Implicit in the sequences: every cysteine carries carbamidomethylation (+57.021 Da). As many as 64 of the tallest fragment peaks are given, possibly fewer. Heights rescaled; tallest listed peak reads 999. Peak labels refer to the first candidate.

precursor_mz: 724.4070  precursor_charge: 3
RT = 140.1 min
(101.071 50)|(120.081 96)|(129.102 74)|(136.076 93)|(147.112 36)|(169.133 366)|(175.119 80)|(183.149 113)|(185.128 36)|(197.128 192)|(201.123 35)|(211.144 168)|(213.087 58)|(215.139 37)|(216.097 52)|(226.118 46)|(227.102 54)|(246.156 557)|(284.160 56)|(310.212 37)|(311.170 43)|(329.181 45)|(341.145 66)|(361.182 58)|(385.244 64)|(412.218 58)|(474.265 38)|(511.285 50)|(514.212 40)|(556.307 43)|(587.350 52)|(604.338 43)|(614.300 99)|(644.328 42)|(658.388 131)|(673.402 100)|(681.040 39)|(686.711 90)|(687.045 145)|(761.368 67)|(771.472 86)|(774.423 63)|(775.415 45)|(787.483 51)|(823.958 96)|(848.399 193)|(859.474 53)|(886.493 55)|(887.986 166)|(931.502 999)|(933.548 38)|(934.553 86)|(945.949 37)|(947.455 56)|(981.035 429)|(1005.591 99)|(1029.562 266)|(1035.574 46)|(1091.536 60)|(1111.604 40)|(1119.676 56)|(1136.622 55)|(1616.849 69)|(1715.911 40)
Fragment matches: nothing assigned
Rank 1: unassigned
Observed mass: 2170.199 Da

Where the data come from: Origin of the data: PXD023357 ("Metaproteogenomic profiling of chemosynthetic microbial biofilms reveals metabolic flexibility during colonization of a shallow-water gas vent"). Conditions of this sample: organism: microbial mat metagenome (Epsilon- and Gammaproteobacteria); material: filamentous microbial biofilm; setting: shallow-water marine gas vent, about 3 m depth; extract: total protein, Laemmli buffer and urea, in-gel trypsin digest; method: label-free nanoLC-MS/MS, C18, Q Exactive HF, data-dependent acquisition. Protease: trypsin.